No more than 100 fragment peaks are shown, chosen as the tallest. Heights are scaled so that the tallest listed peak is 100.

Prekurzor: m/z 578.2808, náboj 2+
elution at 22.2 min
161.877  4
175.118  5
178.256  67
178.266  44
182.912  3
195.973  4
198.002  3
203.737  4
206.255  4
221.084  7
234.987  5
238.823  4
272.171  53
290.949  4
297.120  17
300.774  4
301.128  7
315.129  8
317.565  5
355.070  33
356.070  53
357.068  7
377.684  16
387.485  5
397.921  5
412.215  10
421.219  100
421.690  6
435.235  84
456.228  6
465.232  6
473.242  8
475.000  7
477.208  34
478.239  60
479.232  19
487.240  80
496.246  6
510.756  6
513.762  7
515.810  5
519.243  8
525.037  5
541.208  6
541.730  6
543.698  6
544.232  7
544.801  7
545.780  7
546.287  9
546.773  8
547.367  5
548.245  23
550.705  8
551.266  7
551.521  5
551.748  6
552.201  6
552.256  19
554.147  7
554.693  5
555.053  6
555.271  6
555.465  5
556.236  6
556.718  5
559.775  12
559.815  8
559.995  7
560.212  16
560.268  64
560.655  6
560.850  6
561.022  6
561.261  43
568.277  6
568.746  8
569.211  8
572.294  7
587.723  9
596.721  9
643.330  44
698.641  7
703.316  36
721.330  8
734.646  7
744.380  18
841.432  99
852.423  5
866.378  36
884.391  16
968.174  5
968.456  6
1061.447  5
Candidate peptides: {"EANPTAHYPR": "99%"}
Chemical formula: C50H74N16O16
Precursor error: +0.2 ppm
Intensity explained: 41%
Cleavages seen: 9 of 9
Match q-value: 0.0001
Taxon: Homo sapiens
Marked peaks:
ion	m/z
y1	175.118
y2	272.171
b3-H2O	297.120
HY internal	301.128
b3	315.129
y7-H2O^2+	412.215
y7^2+	421.219
y3	435.235
y8^2+	478.239
y9^2+	513.762
y4-NH3	555.271
y4	572.294
y5	643.330
b7-H2O	703.316
b7	721.330
y6	744.380
y7	841.432
b8-H2O	866.378
b8	884.391

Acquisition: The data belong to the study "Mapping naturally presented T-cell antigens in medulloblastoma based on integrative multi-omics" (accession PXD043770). Source organism: Homo sapiens. Sample conditions: material: brain tumor tissue; clinical group: medulloblastoma; extract: HLA class I immunoprecipitation (W6/32). The peptides went into the measurement without being digested by a protease. Precursors were fragmented using CID; instrument: Orbitrap Fusion Lumos.